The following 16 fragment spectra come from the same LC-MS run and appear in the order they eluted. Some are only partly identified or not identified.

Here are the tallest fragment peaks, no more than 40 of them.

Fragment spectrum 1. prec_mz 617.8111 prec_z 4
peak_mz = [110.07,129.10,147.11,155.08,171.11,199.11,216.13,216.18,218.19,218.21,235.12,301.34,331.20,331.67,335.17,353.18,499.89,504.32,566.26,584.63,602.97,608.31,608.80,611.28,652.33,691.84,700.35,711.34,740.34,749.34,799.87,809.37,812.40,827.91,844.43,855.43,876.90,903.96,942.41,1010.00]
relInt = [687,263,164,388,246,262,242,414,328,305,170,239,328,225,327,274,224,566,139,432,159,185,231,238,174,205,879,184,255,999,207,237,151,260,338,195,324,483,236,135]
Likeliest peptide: HPSKPDPSGECNPDLRLRGHQK [90%]
Modifications: none; Elemental formula: C103H166N36O33S; Bond coverage: 6 of 21; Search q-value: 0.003
Explained peaks: 147.11 = y_1, 504.32 = y_8++, 855.43 = y_15++, 903.96 = y_16++, 602.97 = y_16+++, 1010.00 = y_18++, 235.12 = b_2, 331.67 = b_6++, 129.10 = y_1-H2O, 110.07 = imm(H)

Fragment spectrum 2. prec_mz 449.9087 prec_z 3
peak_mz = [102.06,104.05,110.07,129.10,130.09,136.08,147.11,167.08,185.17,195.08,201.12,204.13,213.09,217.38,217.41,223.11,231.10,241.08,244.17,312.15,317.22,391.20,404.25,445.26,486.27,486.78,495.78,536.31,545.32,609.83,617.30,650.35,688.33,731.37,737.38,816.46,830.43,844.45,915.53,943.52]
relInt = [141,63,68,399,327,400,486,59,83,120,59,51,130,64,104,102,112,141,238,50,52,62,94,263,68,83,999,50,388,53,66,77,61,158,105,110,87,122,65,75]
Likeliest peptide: EEVTTREVSGIK [99%]
Modifications: none; Elemental formula: C56H98N16O22; Bond coverage: 7 of 11; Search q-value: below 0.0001
Explained peaks: 147.11 = y_1, 317.22 = y_3, 404.25 = y_4, 445.26 = y_8++, 495.78 = y_9++, 545.32 = y_10++, 609.83 = y_11++, 129.10 = y_1-H2O, 130.09 = y_1-NH3, 486.78 = y_9-H2O++, 536.31 = y_10-H2O++, 241.08 = b_2-H2O, 102.06 = a_1, 231.10 = a_2, 201.12 = internal-VT, 486.27 = internal-TREV

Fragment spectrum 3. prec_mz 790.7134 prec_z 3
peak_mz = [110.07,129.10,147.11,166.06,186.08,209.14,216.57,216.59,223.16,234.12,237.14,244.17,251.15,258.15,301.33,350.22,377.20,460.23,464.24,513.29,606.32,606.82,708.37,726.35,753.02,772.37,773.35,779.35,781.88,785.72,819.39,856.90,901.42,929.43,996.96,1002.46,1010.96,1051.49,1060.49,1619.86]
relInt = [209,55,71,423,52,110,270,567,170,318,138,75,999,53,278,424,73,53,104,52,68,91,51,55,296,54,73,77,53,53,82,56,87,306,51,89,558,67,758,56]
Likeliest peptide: IHVYGYSMGYGRAQHSVSTEK [90%]
Modifications: none; Elemental formula: C104H156N30O32S; Bond coverage: 8 of 20; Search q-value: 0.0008
Explained peaks: 147.11 = y_1, 377.20 = y_3, 464.24 = y_4, 819.39 = y_15++, 929.43 = y_17++, 1010.96 = y_18++, 1060.49 = y_19++, 753.02 = y_20+++, 251.15 = b_2, 350.22 = b_3, 513.29 = b_4, 129.10 = y_1-H2O, 258.15 = y_2-H2O, 1002.46 = y_18-NH3++, 1051.49 = y_19-H2O++, 223.16 = a_2, 209.14 = internal-HV-CO, 237.14 = internal-HV, 110.07 = imm(H)

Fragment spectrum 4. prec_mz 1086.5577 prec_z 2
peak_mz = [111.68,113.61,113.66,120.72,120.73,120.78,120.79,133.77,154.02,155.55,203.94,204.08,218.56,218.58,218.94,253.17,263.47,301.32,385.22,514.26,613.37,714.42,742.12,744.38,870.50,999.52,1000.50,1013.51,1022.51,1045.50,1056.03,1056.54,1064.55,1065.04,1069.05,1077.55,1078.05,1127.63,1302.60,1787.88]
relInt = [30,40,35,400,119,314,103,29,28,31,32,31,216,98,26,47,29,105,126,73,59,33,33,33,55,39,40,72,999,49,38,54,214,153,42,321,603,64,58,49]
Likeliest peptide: IRDEMVATEQERTPLQQK [90%]
Modifications: none; Elemental formula: C90H154N28O32S; Bond coverage: 8 of 17; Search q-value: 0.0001
Explained peaks: 613.37 = y_5, 714.42 = y_6, 1127.63 = y_9, 1787.88 = y_15, 385.22 = b_3, 514.26 = b_4, 744.38 = b_6, 1045.50 = b_9, 1302.60 = b_11, 1013.51 = b_17++, 253.17 = b_2-NH3, 1077.55 = prec-H2O++, 1078.05 = prec-NH3++

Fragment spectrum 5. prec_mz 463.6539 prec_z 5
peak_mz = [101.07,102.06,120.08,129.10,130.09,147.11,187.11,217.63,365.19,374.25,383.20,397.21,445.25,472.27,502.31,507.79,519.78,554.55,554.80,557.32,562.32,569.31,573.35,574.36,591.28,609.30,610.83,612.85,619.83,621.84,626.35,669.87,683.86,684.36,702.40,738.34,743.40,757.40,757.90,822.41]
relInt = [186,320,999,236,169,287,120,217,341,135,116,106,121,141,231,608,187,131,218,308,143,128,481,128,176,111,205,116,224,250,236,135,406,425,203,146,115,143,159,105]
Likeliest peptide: VDVRPATRQNLSQFEAQARK [90%]
Modifications: none; Elemental formula: C98H164N34O31; Bond coverage: 6 of 19; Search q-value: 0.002
Explained peaks: 147.11 = y_1, 374.25 = y_3, 502.31 = y_4, 573.35 = y_5, 702.40 = y_6, 569.31 = b_10++, 129.10 = y_1-H2O, 130.09 = y_1-NH3, 187.11 = a_2, 101.07 = imm(Q), 102.06 = imm(E), 120.08 = imm(F)

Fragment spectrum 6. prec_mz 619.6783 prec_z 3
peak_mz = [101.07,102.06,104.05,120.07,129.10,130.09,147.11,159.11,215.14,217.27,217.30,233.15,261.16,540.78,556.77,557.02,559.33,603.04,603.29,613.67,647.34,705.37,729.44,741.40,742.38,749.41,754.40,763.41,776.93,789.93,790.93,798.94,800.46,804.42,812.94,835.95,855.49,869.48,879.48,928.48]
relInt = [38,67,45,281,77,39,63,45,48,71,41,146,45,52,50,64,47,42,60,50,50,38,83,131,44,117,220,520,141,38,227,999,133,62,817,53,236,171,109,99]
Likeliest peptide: VSQLQERTGRTAPTVIT [90%]
Modifications: none; Elemental formula: C78H137N25O27; Bond coverage: 4 of 16; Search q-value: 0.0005
Explained peaks: 120.07 = y_1, 233.15 = y_2, 879.48 = y_16++, 763.41 = b_14++, 812.94 = b_15++, 869.48 = b_16++, 102.06 = y_1-H2O, 215.14 = y_2-H2O, 754.40 = b_14-H2O++, 159.11 = a_2, 613.67 = prec-H2O+++, 101.07 = imm(Q)

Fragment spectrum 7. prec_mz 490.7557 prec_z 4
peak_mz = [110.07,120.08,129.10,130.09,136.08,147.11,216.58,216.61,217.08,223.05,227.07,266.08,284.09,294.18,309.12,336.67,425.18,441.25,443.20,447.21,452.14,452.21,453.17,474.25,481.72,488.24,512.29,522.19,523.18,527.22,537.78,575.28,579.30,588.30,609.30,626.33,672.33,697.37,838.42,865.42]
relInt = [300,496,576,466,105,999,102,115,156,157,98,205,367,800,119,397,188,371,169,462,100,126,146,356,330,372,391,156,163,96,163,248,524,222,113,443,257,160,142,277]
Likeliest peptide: YRFLSNGHVTIPGQQDK [90%]
Modifications: none; Elemental formula: C87H134N26O26; Bond coverage: 7 of 16; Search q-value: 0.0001
Explained peaks: 147.11 = y_1, 575.28 = y_5, 672.33 = y_6, 336.67 = y_6++, 838.42 = b_7, 488.24 = b_8++, 537.78 = b_9++, 588.30 = b_10++, 129.10 = y_1-H2O, 130.09 = y_1-NH3, 579.30 = b_10-H2O++, 110.07 = imm(H), 120.08 = imm(F), 136.08 = imm(Y)

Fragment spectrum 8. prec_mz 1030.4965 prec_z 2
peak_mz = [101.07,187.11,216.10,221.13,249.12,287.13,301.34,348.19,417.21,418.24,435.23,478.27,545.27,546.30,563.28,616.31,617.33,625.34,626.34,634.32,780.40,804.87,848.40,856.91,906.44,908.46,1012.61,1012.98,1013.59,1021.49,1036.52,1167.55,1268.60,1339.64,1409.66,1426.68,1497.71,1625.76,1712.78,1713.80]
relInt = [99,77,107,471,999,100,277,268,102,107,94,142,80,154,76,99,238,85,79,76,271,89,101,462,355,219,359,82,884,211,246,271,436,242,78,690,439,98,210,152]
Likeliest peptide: TFVSQASATMQQYAQRDK [99%]
Modifications: none; Elemental formula: C87H138N26O30S; Bond coverage: 14 of 17; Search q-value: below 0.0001
Explained peaks: 418.24 = y_3, 546.30 = y_4, 617.33 = y_5, 780.40 = y_6, 908.46 = y_7, 1036.52 = y_8, 1167.55 = y_9, 1268.60 = y_10, 1339.64 = y_11, 1426.68 = y_12, 1497.71 = y_13, 1625.76 = y_14, 856.91 = y_15++, 906.44 = y_16++, 249.12 = b_2, 348.19 = b_3, 435.23 = b_4, 563.28 = b_5, 634.32 = b_6, 1409.66 = y_12-NH3, 804.87 = y_14-NH3++, 848.40 = y_15-NH3++, 417.21 = b_4-H2O, 545.27 = b_5-H2O, 616.31 = b_6-H2O, 221.13 = a_2, 1021.49 = prec-H2O++, 187.11 = internal-VS, 216.10 = internal-SQ, 287.13 = internal-SQA, 101.07 = imm(Q)

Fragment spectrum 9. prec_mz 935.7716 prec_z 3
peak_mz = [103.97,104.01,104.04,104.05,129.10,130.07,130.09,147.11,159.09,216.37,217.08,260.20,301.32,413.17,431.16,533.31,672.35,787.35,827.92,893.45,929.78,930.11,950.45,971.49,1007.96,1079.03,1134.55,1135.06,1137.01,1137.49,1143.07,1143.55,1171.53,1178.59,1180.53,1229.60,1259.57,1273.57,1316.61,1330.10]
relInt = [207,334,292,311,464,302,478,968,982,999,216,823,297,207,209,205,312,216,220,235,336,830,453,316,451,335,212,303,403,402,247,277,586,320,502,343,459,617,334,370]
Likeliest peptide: LSESHRLHQFFRDMDDEESWIK [90%]
Modifications: none; Elemental formula: C123H181N35O39S; Bond coverage: 6 of 21; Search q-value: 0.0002
Explained peaks: 147.11 = y_1, 260.20 = y_2, 533.31 = y_4, 950.45 = b_15++, 1007.96 = b_16++, 1137.01 = b_18++, 1180.53 = b_19++, 1273.57 = b_20++, 1330.10 = b_21++, 129.10 = y_1-H2O, 130.09 = y_1-NH3, 1171.53 = b_19-H2O++, 930.11 = prec-NH3+++, 217.08 = internal-SE, 104.05 = imm(M), 159.09 = imm(W)

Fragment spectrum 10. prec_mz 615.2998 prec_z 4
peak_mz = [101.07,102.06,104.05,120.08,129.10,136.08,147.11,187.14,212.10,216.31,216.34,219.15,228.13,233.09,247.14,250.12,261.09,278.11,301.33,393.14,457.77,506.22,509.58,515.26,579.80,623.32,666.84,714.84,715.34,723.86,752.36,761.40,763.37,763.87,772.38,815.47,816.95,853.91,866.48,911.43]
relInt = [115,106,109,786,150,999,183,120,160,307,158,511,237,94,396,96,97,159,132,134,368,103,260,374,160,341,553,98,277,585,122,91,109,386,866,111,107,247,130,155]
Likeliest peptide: FVINYDYPNSSEDYIHRIGR [90%]
Modifications: none; Elemental formula: C111H160N30O34; Bond coverage: 9 of 19; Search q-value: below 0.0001
Explained peaks: 457.77 = y_7++, 579.80 = y_9++, 623.32 = y_10++, 666.84 = y_11++, 723.86 = y_12++, 772.38 = y_13++, 515.26 = y_13+++, 853.91 = y_14++, 911.43 = y_15++, 247.14 = b_2, 752.36 = b_6, 714.84 = y_12-H2O++, 715.34 = y_12-NH3++, 763.37 = y_13-H2O++, 763.87 = y_13-NH3++, 219.15 = a_2, 212.10 = internal-PN, 228.13 = internal-IN, 250.12 = internal-NY-CO, 278.11 = internal-NY, 393.14 = internal-NYD, 506.22 = internal-INYD, 102.06 = imm(E), 120.08 = imm(F), 136.08 = imm(Y)

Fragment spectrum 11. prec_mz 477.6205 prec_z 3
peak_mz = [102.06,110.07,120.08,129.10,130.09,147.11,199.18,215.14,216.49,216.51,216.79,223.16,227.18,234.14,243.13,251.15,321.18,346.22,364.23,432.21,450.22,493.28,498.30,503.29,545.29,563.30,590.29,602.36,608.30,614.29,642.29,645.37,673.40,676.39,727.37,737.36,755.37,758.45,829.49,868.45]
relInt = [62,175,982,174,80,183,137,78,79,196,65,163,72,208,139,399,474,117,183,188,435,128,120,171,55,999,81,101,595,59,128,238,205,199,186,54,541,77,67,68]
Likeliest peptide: RVLEFIAVSQLR [90%]
Modifications: none; Elemental formula: C65H111N19O17; Bond coverage: 5 of 11; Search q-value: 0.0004
Explained peaks: 503.29 = y_4, 602.36 = y_5, 673.40 = y_6, 498.30 = b_4, 645.37 = b_5, 758.45 = b_6, 829.49 = b_7, 102.06 = imm(E)

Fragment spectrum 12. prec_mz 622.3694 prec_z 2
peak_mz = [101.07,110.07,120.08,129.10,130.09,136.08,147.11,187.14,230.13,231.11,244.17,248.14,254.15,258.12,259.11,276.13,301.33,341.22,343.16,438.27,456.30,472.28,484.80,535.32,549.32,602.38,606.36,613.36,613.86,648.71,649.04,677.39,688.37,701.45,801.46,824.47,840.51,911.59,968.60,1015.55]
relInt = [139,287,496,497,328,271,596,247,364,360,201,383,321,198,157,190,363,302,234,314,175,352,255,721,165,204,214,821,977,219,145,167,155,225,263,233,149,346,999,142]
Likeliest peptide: QFGPLVRWLK [99%]
Modifications: none; Elemental formula: C61H94N16O12; Bond coverage: 5 of 9; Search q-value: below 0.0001
Explained peaks: 147.11 = y_1, 602.38 = y_4, 701.45 = y_5, 911.59 = y_7, 456.30 = y_7++, 968.60 = y_8, 484.80 = y_8++, 276.13 = b_2, 549.32 = b_9++, 129.10 = y_1-H2O, 130.09 = y_1-NH3, 258.12 = b_2-H2O, 259.11 = b_2-NH3, 101.07 = a_1, 248.14 = a_2, 613.36 = prec-H2O++, 613.86 = prec-NH3++, 120.08 = imm(F)

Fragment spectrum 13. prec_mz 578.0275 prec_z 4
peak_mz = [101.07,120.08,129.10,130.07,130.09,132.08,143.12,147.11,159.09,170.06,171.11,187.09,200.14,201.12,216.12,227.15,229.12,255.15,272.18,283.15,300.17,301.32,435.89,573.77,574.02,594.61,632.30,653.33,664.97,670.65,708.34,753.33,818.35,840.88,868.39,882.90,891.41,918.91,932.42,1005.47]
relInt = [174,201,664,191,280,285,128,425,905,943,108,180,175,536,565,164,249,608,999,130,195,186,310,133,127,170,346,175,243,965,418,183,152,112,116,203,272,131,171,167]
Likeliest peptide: WIDLTMEDIRRMEDETQK [90%]
Modifications: none; Elemental formula: C97H157N27O34S2; Bond coverage: 7 of 17; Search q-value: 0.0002
Explained peaks: 147.11 = y_1, 653.33 = y_10++, 435.89 = y_10+++, 840.88 = y_13++, 891.41 = y_14++, 594.61 = y_14+++, 632.30 = y_15+++, 1005.47 = y_16++, 670.65 = y_16+++, 708.34 = y_17+++, 300.17 = b_2, 129.10 = y_1-H2O, 130.09 = y_1-NH3, 882.90 = y_14-NH3++, 272.18 = a_2, 573.77 = prec-NH3++++, 201.12 = internal-ID-CO, 229.12 = internal-ID, 101.07 = imm(Q), 159.09 = imm(W), 574.02 = prec-NH3++++ 13C

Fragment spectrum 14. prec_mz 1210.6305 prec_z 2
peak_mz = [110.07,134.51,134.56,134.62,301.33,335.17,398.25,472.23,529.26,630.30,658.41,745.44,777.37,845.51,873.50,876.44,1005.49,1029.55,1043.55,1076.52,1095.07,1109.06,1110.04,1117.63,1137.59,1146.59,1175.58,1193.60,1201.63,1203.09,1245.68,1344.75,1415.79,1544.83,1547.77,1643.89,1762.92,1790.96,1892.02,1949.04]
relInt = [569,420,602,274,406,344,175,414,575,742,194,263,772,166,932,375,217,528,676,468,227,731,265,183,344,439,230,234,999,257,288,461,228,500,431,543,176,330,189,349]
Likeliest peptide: IQRFLSQPFQVAEVFTGHMGK [99%]
Modifications: none; Elemental formula: C111H170N30O29S; Bond coverage: 16 of 20; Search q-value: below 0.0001
Explained peaks: 335.17 = y_3, 472.23 = y_4, 529.26 = y_5, 630.30 = y_6, 777.37 = y_7, 876.44 = y_8, 1005.49 = y_9, 1076.52 = y_10, 1175.58 = y_11, 1547.77 = y_14, 398.25 = b_3, 658.41 = b_5, 745.44 = b_6, 873.50 = b_7, 1117.63 = b_9, 1245.68 = b_10, 1344.75 = b_11, 1415.79 = b_12, 1544.83 = b_13, 1643.89 = b_14, 1790.96 = b_15, 1892.02 = b_16, 1949.04 = b_17, 1043.55 = b_18++, 1109.06 = b_19++, 1137.59 = b_20++, 845.51 = a_7, 1201.63 = prec-H2O++, 110.07 = imm(H)

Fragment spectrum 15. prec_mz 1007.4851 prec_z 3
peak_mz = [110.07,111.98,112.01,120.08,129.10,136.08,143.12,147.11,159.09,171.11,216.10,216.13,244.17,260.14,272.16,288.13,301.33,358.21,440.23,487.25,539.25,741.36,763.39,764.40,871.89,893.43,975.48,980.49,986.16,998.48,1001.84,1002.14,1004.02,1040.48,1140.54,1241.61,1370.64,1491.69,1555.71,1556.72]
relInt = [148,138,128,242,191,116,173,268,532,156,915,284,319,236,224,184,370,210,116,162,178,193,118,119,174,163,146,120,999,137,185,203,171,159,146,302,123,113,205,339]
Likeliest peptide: ARGGNIGDGGGAADRVINQILTEMDGM(+15.99)STK [60%]
Explained peaks: 147.11 = y_1, 539.25 = y_5, 1140.54 = y_22++, 741.36 = b_8, 1241.61 = b_25++, 129.10 = y_1-H2O, 975.48 = y_17-NH3++, 986.16 = prec-CH4SO+++

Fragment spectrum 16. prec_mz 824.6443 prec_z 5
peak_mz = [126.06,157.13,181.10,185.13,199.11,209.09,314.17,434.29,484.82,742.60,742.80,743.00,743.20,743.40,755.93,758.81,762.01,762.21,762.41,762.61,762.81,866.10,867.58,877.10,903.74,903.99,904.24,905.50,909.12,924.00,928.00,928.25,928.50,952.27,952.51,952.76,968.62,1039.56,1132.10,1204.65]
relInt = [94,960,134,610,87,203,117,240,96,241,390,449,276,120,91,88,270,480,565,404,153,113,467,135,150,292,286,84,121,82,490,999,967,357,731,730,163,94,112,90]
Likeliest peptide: AIEPPPLDAVIEAEHTLRELDALDANDELTPLGRILAK [60%]
Explained peaks: 867.58 = y_8, 434.29 = y_8++, 968.62 = y_9, 484.82 = y_9++, 755.93 = y_14++, 905.50 = y_17++, 1039.56 = y_28+++, 1204.65 = y_33+++, 762.01 = y_35^5, 185.13 = b_2, 314.17 = b_3, 157.13 = a_2, 762.21 = y_35^5 13C, 762.41 = y_35^5 13C2, 762.61 = y_35^5 13C3

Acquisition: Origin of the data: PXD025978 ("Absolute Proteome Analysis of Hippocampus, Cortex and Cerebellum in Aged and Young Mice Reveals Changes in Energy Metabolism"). The sample analysed here came from Mus musculus. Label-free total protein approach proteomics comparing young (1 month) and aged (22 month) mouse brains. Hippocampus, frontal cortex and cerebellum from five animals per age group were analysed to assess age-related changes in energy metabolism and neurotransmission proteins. The peptides come from proteins digested with trypsin. Instrument: Q Exactive HF (fragmentation by HCD).